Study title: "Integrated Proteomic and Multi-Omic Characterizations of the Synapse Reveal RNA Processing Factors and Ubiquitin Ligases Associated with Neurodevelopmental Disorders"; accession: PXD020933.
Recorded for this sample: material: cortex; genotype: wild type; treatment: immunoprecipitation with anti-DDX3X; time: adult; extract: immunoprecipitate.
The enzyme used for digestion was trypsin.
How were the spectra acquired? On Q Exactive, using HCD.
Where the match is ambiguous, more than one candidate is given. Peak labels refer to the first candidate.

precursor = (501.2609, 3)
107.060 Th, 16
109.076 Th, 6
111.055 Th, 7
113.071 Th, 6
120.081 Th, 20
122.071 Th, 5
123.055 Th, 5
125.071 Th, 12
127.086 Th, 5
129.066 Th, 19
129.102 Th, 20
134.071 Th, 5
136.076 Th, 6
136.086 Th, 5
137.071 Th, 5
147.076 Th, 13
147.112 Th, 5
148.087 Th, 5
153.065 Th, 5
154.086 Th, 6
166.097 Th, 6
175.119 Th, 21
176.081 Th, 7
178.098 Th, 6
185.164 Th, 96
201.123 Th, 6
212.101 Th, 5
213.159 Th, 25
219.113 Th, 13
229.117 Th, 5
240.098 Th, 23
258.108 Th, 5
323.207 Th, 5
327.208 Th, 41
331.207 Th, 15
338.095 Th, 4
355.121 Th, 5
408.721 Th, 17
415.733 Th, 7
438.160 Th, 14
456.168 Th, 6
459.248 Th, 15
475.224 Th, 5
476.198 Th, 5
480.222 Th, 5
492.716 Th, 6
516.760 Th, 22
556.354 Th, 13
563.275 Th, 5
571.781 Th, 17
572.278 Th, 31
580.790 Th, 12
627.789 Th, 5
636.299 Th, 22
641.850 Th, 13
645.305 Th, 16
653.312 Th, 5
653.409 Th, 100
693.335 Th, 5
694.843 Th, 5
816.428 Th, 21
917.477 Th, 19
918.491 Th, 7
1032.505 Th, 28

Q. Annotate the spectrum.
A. 175.119 y(1) +R, 331.207 y(3) +GV, 556.354 y(5) +PK, 653.409 y(6) +P, 327.208 y(6)++, 816.428 y(7) +M(diox), 408.721 y(7)++, 917.477 y(8) +T, 459.248 y(8)++, 1032.505 y(9) +D, 516.760 y(9)++, 580.790 y(10)++ +Q, 645.305 y(11)++ +E, 694.843 y(12)++ +V, 213.159 b(2) +IV, 571.781 y(10)-H2O++, 572.278 y(10)-NH3++, 636.299 y(11)-H2O++, 185.164 a(2), 201.123 int VE-CO, 229.117 int VE, 240.098 int EQ-H2O, 258.108 int EQ, 323.207 int PPK

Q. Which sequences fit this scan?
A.
1. IVEQDTM(diox)PPKGVR [0.90]

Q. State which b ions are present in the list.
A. b2.

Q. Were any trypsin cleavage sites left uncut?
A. 1: after K10.

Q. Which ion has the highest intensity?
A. m/z 653.409 is y(6): the last 6 residues (PPKGVR), charge 1+.